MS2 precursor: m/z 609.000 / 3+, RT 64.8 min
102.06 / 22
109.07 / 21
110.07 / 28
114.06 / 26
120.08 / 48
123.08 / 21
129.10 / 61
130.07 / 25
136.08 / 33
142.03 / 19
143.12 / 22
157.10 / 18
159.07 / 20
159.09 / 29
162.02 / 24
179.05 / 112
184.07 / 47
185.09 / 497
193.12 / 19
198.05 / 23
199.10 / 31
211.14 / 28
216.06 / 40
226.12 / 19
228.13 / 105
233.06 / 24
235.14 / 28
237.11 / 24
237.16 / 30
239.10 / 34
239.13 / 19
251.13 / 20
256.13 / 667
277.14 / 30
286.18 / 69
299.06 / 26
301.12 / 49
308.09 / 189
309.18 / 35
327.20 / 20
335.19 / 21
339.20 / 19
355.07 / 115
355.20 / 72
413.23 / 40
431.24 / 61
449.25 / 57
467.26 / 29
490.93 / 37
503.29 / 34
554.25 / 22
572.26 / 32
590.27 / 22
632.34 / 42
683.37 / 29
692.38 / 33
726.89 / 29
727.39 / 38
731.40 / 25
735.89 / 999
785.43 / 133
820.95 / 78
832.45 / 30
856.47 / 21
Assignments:
* 503.29 = y4
* 632.34 = y5 +E
* 731.40 = y6 +V
* 832.45 = y7 +T
* 735.89 = y12²⁺
* 785.43 = y13²⁺ +V
* 820.95 = y14²⁺ +A
* 856.47 = y15²⁺ +A
* 114.06 = b1 +[Acetyl]-A
* 185.09 = b2 +A
* 256.13 = b3 +A
* 355.20 = b4 +V
* 726.89 = y12-H2O²⁺
* 727.39 = y12-NH3²⁺
* 157.10 = a2
* 228.13 = a3
* 327.20 = a4
* 226.12 = internal-PQ
* 102.06 = Imm-E
* 159.09 = Imm-W
Potential peptides:
* [Acetyl]-AAAVPQRAWTVEQLRS [99%]
PTMs: acetylation on the N-terminus
Molecular formula: C80H129N25O24
Explained intensity: 63%
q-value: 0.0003
Protein: Peptidyl-prolyl cis-trans isomerase FKBP3 (Fkbp3, Q62446)
Residues: 2-17
Organism: Mus musculus
Neutral mass: 1823.978 Da
Order taken from the database: P5-W9, Q13-S16

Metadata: Species of origin: Mus musculus. Sample conditions: material: brain; strain: C57BL/KS; genotype: Lepr db/+; health: lean control; time: age 15 weeks. Enzyme field: none; sample not digested. Fragmentation was done with HCD.